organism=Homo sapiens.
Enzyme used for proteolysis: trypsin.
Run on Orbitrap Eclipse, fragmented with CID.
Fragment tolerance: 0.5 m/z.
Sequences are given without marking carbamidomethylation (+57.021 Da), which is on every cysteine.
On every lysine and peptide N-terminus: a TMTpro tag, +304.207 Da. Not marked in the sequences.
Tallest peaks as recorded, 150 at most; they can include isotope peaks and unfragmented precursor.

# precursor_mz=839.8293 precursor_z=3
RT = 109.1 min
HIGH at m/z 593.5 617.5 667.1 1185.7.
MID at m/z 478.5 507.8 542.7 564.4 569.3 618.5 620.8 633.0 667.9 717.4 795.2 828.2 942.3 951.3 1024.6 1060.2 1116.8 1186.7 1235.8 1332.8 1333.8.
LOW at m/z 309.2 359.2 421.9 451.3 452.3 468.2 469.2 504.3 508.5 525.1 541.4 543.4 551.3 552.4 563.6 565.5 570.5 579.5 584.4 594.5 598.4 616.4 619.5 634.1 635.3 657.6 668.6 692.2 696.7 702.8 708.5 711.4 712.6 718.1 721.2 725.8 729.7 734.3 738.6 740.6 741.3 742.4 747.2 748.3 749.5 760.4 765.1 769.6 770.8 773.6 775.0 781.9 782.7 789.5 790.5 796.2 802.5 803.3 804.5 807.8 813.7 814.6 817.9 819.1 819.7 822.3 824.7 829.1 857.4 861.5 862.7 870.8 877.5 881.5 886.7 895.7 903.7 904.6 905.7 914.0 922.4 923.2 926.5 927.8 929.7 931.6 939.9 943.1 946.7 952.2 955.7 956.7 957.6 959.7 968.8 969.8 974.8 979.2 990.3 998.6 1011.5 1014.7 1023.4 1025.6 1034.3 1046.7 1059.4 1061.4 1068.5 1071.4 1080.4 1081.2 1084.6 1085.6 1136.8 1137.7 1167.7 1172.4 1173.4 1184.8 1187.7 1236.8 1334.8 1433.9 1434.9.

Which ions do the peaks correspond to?
543.4 [y5] | 1024.6 [y10] | 1235.8 [y12 +PN] | 1332.8 [y13 +P] | 667.1 [y13++] | 717.4 [y14++ +T] | 951.3 [y18++] | 504.3 [b2 +QA] | 617.5 [b3 +L] | 955.7 [b6 +PQL] | 1084.6 [b7 +E] | 542.7 [b7++] | 1185.7 [b8 +T] | 593.5 [b8++] | 1136.8 [b19++] | 956.7 [b6 iso1] | 1025.6 [y10 iso1] | 1085.6 [b7 iso1] | 1186.7 [b8 iso1] | 1236.8 [y12 iso1] | 1333.8 [y13 iso1]

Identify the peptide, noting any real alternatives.
  QALPQLETPPNPSALLALLAR (0.99)

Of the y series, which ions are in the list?
y5, y10, y12, y13, y14 and y18.